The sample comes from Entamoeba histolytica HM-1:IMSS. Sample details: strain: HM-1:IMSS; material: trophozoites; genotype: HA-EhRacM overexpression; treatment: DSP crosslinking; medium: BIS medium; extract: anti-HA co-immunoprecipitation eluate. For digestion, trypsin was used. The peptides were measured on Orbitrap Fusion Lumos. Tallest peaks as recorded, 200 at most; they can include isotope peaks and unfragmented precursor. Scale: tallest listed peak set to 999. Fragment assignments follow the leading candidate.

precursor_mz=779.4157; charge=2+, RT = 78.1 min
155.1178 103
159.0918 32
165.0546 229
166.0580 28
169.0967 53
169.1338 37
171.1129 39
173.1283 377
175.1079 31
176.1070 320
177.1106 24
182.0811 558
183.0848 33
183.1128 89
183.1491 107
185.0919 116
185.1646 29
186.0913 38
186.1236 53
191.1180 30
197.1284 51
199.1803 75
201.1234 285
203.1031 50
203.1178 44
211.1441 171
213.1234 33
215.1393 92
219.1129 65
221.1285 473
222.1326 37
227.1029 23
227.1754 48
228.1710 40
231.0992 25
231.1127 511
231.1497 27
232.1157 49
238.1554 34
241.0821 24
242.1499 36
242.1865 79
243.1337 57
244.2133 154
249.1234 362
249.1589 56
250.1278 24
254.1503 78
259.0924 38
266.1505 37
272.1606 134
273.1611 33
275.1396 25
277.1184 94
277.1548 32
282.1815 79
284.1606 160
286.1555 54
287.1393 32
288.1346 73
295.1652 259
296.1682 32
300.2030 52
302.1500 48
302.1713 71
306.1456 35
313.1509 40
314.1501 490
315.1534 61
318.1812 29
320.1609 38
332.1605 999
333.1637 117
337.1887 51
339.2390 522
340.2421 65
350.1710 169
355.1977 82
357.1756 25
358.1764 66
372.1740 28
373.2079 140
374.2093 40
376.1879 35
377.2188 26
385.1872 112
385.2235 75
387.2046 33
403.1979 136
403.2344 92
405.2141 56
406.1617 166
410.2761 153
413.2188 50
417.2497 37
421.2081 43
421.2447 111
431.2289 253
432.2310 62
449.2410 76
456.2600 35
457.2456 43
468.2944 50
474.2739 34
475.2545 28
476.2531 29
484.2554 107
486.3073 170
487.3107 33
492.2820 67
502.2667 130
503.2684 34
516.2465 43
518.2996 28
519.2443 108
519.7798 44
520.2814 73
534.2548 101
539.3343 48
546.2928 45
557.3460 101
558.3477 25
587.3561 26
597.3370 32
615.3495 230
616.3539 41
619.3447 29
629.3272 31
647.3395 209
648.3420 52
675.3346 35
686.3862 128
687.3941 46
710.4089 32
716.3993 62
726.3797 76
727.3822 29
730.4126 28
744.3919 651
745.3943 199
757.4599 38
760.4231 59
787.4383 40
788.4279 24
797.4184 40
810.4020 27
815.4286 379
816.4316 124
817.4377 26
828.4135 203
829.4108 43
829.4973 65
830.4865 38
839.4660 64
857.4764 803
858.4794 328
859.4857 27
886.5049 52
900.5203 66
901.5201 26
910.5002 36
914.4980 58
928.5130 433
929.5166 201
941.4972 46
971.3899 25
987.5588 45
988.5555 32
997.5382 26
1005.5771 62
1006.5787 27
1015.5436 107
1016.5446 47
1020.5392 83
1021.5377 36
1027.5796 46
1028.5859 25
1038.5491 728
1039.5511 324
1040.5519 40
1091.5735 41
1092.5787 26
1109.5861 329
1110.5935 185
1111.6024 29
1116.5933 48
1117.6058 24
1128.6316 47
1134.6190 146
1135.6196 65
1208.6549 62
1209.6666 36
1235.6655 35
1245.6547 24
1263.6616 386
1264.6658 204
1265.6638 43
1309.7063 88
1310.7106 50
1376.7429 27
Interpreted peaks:
y1	182.0811
y2	295.1652
y6	828.4135
y7	941.4972
y8	1038.5491
y8 2+	519.7798
y9	1109.5861
y10	1208.6549
y11	1309.7063
b2	249.1234
b3	350.1710
b4	449.2410
b5	520.2814
b7	730.4126
b9	1005.5771
b10	1134.6190
b11	1263.6616
b12	1376.7429
y2-H2O	277.1548
y6-H2O	810.4020
y8-H2O	1020.5392
y9-H2O	1091.5735
y9-H2O 2+	546.2928
b2-H2O	231.1127
b3-H2O	332.1605
b4-H2O	431.2289
b5-H2O	502.2667
b8-NH3 2+	421.2447
b9-H2O	987.5588
b11-H2O	1245.6547
a2	221.1285
a5	492.2820
a11	1235.6655
int(TVA-H2O)	254.1503
int(TVA)	272.1606
int(APL)	282.1815
int(TTV-H2O)	284.1606
int(TTV)	302.1713
int(PLK)	339.2390
int(EEL)	372.1740
int(TTVA)	373.2079
int(KFE-H2O)	387.2046
int(KFE)	405.2141
int(FEE)	406.1617
int(APLK)	410.2761
int(PLKF)	486.3073
int(LKFE)	518.2996
int(FEEL)	519.2443
int(KFEE)	534.2548
int(PLKFE)	615.3495
int(PLKFEE)	744.3919
y1 13C	183.0848
a2 13C	222.1326
b2-H2O 13C	232.1157
b2 13C	250.1278
int(TVA) 13C	273.1611
y2 13C	296.1682
b3-H2O 13C	333.1637
int(PLK) 13C	340.2421
int(TTVA) 13C	374.2093
b4-H2O 13C	432.2310
int(PLKF) 13C	487.3107
b5-H2O 13C	503.2684
int(PLKFE) 13C	616.3539
int(PLKFEE) 13C	745.3943
y6 13C	829.4108
b9-H2O 13C	988.5555
b9 13C	1006.5787
y8-H2O 13C	1021.5377
y8 13C	1039.5511
y8 13C2	1040.5519
y9-H2O 13C	1092.5787
y9 13C	1110.5935
y9 13C2	1111.6024
b10 13C	1135.6196
y10 13C	1209.6666
b11 13C	1264.6658
b11 13C2	1265.6638
y11 13C	1310.7106
Leading candidate: FTTVAPLKFEELY
ID confidence: 99%
Alternatives: none in contention
Modifications: none | Chemical formula: C76H112N14O21 | Calculated monoisotopic mass: 1556.8126 Da | Precursor mass error: +2.7 ppm